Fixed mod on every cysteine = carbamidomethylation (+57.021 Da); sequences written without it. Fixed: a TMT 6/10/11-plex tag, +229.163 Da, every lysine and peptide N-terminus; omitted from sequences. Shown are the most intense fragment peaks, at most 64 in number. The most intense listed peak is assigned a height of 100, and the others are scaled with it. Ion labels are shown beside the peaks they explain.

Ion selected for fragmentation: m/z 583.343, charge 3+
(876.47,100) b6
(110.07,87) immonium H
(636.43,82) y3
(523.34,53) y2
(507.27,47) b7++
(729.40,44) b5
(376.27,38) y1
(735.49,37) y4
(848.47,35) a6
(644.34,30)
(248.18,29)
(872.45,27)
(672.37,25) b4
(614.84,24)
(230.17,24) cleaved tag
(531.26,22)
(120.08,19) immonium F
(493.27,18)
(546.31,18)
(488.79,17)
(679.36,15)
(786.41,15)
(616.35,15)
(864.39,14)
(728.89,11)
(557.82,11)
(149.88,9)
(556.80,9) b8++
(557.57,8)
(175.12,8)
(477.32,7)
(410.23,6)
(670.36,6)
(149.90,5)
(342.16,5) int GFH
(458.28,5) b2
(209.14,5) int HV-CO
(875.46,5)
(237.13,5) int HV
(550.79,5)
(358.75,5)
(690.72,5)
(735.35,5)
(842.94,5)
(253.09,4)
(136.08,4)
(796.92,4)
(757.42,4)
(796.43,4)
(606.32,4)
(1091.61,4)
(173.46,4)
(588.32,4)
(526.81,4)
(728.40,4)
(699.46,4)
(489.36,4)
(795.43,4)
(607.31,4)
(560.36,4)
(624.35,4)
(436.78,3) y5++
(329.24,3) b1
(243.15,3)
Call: VEVDGFHVLFK
Confidence in the match: secure, 99%
Intensity explained: 60%
Cleavages seen: 9 of 10
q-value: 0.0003

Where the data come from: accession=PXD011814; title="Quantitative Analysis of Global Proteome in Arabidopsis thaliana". Sample organism: Arabidopsis thaliana. The proteins had been digested by trypsin. MS/MS on Q Exactive, fragmentation by HCD.